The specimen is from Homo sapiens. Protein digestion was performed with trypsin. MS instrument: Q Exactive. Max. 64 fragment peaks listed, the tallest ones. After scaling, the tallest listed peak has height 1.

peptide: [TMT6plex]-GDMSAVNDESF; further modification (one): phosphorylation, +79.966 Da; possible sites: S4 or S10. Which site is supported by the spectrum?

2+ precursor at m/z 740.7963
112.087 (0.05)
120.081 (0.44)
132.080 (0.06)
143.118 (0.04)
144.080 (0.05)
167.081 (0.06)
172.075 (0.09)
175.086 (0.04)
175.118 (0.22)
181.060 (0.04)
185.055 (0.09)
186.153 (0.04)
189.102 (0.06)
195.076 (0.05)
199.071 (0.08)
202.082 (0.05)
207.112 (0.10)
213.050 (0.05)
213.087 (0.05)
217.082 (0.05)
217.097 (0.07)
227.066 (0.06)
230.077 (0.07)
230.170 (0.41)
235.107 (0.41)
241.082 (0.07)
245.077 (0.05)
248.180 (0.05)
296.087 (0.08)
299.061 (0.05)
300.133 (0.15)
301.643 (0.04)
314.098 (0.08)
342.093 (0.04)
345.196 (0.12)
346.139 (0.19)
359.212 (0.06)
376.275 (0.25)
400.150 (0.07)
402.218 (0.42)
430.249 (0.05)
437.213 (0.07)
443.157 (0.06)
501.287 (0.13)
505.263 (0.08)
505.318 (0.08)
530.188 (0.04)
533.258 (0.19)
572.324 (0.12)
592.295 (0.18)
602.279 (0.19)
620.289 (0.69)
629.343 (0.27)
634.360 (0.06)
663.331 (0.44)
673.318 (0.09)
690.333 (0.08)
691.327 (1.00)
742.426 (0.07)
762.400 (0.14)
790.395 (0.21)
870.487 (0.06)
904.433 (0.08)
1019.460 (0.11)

What is seen for b4+ at 620.289, b5+ at 691.327 and b6+ at 790.395 fits S10 and does not fit S4. The modified residue is S10: [TMT6plex]-GDMSAVNDES[Phospho]F.

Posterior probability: 0.99
Fragment ions: b2+ = 402.22; b3+ = 533.26; b4+ = 620.29; b5+ = 691.33; b6+ = 790.40; b7+ = 904.43; b8+ = 1019.46; y2-H3PO4+ = 235.11; b4-H2O+ = 602.28; b5-H2O+ = 673.32; a3+ = 505.26; a4+ = 592.30; a5+ = 663.33; a6+ = 762.40; int ND-CO = 202.08; int DE-CO = 217.08; int DE-H2O = 227.07; int ND = 230.08; int DE = 245.08; imm. F = 120.08; whole tag = 230.17